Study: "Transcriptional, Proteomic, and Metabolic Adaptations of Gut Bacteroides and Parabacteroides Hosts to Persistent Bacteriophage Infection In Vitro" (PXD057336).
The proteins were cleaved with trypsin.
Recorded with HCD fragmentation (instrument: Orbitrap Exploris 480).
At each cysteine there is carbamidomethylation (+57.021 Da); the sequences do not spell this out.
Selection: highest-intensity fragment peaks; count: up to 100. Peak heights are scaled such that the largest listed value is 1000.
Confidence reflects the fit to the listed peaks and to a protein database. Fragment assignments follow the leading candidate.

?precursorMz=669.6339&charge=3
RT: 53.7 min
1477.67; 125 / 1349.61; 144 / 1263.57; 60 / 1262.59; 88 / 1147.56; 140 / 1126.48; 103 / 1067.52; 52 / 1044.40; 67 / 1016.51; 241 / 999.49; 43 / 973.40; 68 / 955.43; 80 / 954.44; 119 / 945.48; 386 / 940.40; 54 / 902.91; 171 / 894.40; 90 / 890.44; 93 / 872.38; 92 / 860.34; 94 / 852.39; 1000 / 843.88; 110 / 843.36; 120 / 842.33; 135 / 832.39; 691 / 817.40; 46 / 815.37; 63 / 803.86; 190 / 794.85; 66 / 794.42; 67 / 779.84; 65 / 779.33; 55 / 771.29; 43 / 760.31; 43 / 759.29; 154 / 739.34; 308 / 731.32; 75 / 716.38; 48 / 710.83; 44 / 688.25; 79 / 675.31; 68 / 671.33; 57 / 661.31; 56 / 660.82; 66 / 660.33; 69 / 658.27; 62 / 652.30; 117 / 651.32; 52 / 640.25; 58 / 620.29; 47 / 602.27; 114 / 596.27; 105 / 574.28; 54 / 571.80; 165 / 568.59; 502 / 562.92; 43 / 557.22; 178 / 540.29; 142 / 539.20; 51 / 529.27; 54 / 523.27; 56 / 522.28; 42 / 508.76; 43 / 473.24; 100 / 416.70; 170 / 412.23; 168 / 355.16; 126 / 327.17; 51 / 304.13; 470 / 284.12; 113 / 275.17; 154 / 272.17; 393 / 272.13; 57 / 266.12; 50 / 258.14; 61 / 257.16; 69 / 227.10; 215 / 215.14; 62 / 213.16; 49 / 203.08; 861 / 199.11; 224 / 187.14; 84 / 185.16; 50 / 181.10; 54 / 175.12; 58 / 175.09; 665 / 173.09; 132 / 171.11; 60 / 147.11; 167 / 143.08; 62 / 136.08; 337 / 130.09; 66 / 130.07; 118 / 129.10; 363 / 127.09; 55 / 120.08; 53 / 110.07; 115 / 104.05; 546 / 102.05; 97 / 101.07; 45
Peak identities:
101.07  immonium Q
102.05  immonium E
104.05  immonium M
110.07  immonium H
129.10  y1-H2O
130.09  y1-NH3
136.08  immonium Y
147.11  y1
171.11  int. TP-CO
173.09  int. AT
175.09  a2
181.10  int. TP-H2O
199.11  int. TP
203.08  b2
227.10  int. PE
257.16  y2-H2O
258.14  y2-NH3
266.12  int. QH
275.17  y2
284.12  int. PEG
304.13  b3
355.16  int. PEGA
412.23  y3
416.70  y6^2
473.24  y7^2
508.76  y8^2
540.29  y4
557.22  int. PEGASD
568.59  y15^3
574.28  y9^2
602.27  y16^3
651.32  y5-H2O
652.30  y5-NH3
675.31  y11^2
710.83  y12^2
739.34  y13^2
794.85  y14-H2O^2
803.86  y14^2
815.37  y6-NH3
832.39  y6
842.33  b9-H2O
843.88  y15-NH3^2
852.39  y15^2
860.34  b9
894.40  y16-NH3^2
902.91  y16^2
945.48  y7
999.49  y8-NH3
1016.51  y8
1147.56  y9
1262.59  y10
1349.61  y11
1477.67  y13
Plausible peptides:
1. MATPEGASDMALYEQHQK	firm, 99%
Molecular formula: C84H131N23O30S2
Theoretical neutral mass: 2005.8874 Da
Error: -3.7 ppm
Measured neutral mass: 2005.880 Da
Residues the ladder does not order: M1-A2, Y13-E14
Further peaks fit a co-eluting peptide: AAELCSNYAIAR [z=2] - b2 143.08, y1 175.12, b3 272.13, y7 794.42, y8 954.44, y9 1067.52